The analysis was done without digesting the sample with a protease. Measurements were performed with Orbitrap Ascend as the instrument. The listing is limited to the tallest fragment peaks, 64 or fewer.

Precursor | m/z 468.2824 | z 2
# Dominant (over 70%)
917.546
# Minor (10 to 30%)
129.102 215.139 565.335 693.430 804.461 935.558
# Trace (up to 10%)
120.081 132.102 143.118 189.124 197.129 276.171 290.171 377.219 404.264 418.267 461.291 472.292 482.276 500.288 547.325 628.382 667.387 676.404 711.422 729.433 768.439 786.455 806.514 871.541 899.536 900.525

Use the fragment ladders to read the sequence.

The neutral mass of the precursor (m/z 468.2824, 2+) is 934.550 Da.

For the y series, read from the C-terminus and start from water plus a proton (19.018):
y1 132.102: +113.084 = L/I
y2 189.124: +57.022 = G
y3 290.171: +101.047 = T
y4 418.267: +128.096 = K
y5 565.335: +147.068 = F
y6 693.430: +128.095 = K
y7 806.514: +113.084 = L/I
The whole peptide (MH+) lies 129.04 above the last y ion, matching E

Result: ELKFKTGL, 934.549 Da (calculated). The steps do not tell L from I, so the letters chosen there are not shown by the ladders.

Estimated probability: 99%
Explained peaks:
- immonium F, 120.081
- y1, 132.102
- y2, 189.124
- a2, 215.139
- int KF, 276.171
- y3, 290.171
- int FKT, 377.219
- int KFK, 404.264
- y4, 418.267
- b4-H2O, 500.288
- y5-H2O, 547.325
- y5, 565.335
- b5-H2O, 628.382
- y6-NH3, 676.404
- y6, 693.430
- b6-H2O, 729.433
- b7-H2O, 786.455
- b7, 804.461
- y7, 806.514
- precursor, 935.558